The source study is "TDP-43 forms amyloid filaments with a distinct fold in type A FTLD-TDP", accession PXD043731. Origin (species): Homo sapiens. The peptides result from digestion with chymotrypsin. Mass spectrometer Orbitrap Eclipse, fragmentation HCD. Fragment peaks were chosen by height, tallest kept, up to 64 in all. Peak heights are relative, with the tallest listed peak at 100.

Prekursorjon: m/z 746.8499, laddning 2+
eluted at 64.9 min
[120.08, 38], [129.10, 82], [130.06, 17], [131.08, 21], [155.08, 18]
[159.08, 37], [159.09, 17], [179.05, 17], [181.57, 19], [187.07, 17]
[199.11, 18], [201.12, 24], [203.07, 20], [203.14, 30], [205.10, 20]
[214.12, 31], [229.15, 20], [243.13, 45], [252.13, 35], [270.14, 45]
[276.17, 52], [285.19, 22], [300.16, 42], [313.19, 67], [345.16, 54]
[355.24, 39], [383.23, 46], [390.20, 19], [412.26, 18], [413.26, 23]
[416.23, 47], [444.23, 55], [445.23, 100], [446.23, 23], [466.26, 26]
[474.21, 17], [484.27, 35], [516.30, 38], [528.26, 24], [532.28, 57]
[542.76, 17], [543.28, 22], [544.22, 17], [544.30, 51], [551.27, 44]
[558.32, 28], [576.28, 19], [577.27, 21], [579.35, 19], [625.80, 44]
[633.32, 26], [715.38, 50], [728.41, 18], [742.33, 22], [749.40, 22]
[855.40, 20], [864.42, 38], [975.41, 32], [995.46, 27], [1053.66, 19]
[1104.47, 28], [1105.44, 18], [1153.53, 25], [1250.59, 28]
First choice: SDETKNNWEVSAL (probable)
Modifications: none
Elemental formula: C63H97N17O25
Theoretical neutral mass: 1491.6842 Da
Mass error: +0.7 ppm
Share of listed intensity explained: 7%
Observed mass: 1491.685 Da
Peak identities:
159.09  imm W
203.07  b(2)+
203.14  y(2)+
544.22  b(5)-NH3+
975.41  b(8)+
1104.47  b(9)+